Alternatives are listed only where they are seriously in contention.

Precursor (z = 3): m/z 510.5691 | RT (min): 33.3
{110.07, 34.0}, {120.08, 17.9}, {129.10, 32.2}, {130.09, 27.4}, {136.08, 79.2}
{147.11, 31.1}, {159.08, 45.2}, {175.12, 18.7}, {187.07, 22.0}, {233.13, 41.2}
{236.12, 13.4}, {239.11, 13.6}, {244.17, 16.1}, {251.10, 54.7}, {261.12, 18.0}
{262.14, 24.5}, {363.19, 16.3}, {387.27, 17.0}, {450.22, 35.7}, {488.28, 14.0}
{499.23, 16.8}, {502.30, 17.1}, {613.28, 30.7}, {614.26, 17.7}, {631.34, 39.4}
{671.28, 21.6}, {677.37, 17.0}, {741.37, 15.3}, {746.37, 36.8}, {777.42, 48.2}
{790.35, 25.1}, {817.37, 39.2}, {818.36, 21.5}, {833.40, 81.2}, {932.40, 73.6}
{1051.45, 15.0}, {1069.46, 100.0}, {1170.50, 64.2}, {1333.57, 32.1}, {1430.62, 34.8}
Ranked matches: {"VPYTHDGFYSTDK": 0.99}
Monoisotopic mass: 1528.6834 Da | Error: +1.3 ppm | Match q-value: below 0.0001 | Residues whose order the peaks leave open: G7-F8
What each peak is:
y9	1069.46
immonium Y	136.08
y8	932.40
y10	1170.50
internal YS	251.10
internal PY-CO	233.13
y7	817.37
y4	450.22
y12	1430.62
immonium H	110.07
y1-H2O	129.10
y11	1333.57
y1	147.11
y5	613.28
y1-NH3	130.09
y2	262.14
internal PYTHDG	671.28
internal PY	261.12
immonium F	120.08
internal PYTHD	614.26
internal PYTH	499.23
y3	363.19
y9-H2O	1051.45
internal TH	239.11
Probable co-eluting peptide: DASDEDVLR (2+), giving y1 175.12, b2 187.07, y3 387.27, y4 502.30, y5 631.34, y6 746.37, y7 833.40

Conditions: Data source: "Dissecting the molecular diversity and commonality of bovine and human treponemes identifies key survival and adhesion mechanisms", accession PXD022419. The sample: organism: Treponema phagedenis; material: cell pellet. The digestion used trypsin. Source instrument: Q Exactive.